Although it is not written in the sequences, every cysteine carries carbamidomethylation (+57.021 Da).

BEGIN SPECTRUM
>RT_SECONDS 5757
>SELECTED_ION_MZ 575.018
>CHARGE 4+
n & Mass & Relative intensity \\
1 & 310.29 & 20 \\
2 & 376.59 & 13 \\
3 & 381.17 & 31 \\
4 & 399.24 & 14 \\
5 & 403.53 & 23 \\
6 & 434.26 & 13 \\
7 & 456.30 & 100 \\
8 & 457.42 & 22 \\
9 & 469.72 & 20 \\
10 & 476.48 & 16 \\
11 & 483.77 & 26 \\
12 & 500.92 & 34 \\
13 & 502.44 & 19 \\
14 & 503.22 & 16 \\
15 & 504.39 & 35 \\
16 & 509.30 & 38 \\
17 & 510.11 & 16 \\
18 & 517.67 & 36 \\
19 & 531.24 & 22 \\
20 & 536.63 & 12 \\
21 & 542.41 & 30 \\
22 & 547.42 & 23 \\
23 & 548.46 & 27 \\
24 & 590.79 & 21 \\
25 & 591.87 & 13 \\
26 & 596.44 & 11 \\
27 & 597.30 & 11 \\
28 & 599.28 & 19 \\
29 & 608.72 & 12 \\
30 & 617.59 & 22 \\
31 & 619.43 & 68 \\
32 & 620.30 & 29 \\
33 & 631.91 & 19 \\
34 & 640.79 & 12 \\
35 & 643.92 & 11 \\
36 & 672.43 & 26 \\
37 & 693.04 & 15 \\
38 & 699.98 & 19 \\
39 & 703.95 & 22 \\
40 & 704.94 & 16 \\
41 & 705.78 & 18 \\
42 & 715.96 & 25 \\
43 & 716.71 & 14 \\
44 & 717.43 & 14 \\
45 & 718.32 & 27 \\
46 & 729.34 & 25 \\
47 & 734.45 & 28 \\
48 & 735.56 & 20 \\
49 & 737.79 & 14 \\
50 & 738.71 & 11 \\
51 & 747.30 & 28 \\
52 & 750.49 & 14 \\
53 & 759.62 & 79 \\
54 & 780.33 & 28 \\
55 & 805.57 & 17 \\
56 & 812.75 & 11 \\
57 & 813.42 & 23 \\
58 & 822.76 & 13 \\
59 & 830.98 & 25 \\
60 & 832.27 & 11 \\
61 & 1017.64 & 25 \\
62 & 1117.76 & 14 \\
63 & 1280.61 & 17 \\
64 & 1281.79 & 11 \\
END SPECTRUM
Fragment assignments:
y5 2+	310.29
y4	456.30
y4 iso1	457.42
y9 2+	509.30
y10 2+	590.79
b6-H2O	599.28
y5	619.43
y5 iso1	620.30
b11-H2O 2+	631.91
b11 2+	640.79
y11 2+	672.43
y12 2+	715.96
y6-NH3	717.43
y6	734.45
b13-H2O 2+	737.79
b13 2+	747.30
y13 2+	759.62
b7	780.33
y7	805.57
b15-H2O 2+	830.98
y9 or b18-H2O 2+	1017.64
b11	1280.61
b11 iso1	1281.79
Candidate peptides:
1. IATDESYSSYYPDADYPLVK | 0.99
Mods: none | Calculated mass: 2296.0423 Da | Intensity explained: 47% | Cleavages seen: 9 of 19 | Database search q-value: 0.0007 | Taxon: Gallus gallus | Observed mass: 2296.043 Da

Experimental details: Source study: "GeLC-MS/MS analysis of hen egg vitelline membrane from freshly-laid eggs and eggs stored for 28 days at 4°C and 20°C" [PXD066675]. The origin of the sample is Gallus gallus. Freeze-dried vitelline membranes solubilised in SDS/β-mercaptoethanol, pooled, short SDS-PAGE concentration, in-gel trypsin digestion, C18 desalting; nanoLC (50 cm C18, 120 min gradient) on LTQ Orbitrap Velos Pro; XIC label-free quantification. The sample: strain: Lohmann Tradition laying hens; material: egg vitelline membrane; time: 28 days storage; treatment: storage at 20 °C. Proteolysis: trypsin. Instrument: LTQ Orbitrap Velos. Expect fragment mass errors of up to 0.5 m/z.